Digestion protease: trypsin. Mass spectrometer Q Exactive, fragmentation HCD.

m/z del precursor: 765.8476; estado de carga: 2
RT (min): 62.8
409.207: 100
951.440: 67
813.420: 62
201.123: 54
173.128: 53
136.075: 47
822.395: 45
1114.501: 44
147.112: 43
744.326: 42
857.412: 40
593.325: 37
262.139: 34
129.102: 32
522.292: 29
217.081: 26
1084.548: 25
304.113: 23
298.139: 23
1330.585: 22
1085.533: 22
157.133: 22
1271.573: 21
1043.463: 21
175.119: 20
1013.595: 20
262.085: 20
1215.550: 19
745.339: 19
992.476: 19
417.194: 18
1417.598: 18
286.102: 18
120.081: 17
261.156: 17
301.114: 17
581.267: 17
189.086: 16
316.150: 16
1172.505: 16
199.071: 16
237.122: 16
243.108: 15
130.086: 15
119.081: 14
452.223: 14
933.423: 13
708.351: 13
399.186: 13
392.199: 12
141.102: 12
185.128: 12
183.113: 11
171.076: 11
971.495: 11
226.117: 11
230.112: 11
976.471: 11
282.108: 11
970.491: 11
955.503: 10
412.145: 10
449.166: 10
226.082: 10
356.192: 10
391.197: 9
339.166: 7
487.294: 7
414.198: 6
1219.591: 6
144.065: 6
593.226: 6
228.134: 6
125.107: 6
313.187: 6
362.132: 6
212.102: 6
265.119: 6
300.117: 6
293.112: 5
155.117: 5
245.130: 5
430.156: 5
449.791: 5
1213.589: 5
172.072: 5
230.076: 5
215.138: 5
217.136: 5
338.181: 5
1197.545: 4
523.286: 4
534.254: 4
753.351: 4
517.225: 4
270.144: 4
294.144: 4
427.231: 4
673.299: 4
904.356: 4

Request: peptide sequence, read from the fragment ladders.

Neutral mass 1529.681 Da (precursor m/z 765.8476, 2+).

Start at 19.018 (water plus a proton) and follow the y series from the C-terminus:
y1 147.112: +128.094 = K
y2 262.139: +115.027 = D
y3 409.207: +147.068 = F
y4 522.292: +113.085 = L/I
y5 593.325: +71.033 = A
y6 708.351: +115.026 = D
y7 822.395: +114.044 = N
y8 951.440: +129.045 = E
y9 1114.501: +163.061 = Y
y10 1215.550: +101.049 = T
y11 1330.585: +115.035 = D
y12 1417.598: +87.013 = S
Whole peptide (MH+) minus the last y ion: 113.09 = L/I

b series, read from the N-terminus, starting from a proton (1.007):
b2 201.123: +200.116 = a gap (could be L/I + S, or T + V, in either order)
b3 316.150: +115.027 = D
b4 417.194: +101.044 = T

Peptide: LSDTYENDAIFDK | calculated mass: 1529.689 Da. Note that the steps do not separate L from I.

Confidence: firm
What each peak is:
mz,ion
120.081,imm(F)
129.102,y(1)-H2O
130.086,y(1)-NH3
136.075,imm(Y)
147.112,y(1)
157.133,internal-AI-CO
173.128,a(2)
183.113,b(2)-H2O
185.128,internal-AI
201.123,b(2)
230.076,internal-ND
237.122,internal-TY-CO
262.139,y(2)
265.119,internal-TY
286.102,internal-SDT-H2O
293.112,internal-YE
298.139,b(3)-H2O
301.114,internal-NDA
304.113,internal-SDT
316.150,b(3)
391.197,y(3)-H2O
399.186,b(4)-H2O
409.207,y(3)
414.198,internal-NDAI
417.194,b(4)
430.156,internal-ENDA
522.292,y(4)
593.325,y(5)
708.351,y(6)
822.395,y(7)
933.423,y(8)-H2O
951.440,y(8)
1114.501,y(9)
1197.545,y(10)-H2O
1215.550,y(10)
1330.585,y(11)
1417.598,y(12)
Probable second peptide in the scan: DTTQNLLYENYR [z=2] - y(1) 175.119, b(2) 217.081, y(2) 338.181, y(3) 452.223, y(4) 581.267, y(5) 744.326, y(6) 857.412, y(7) 970.491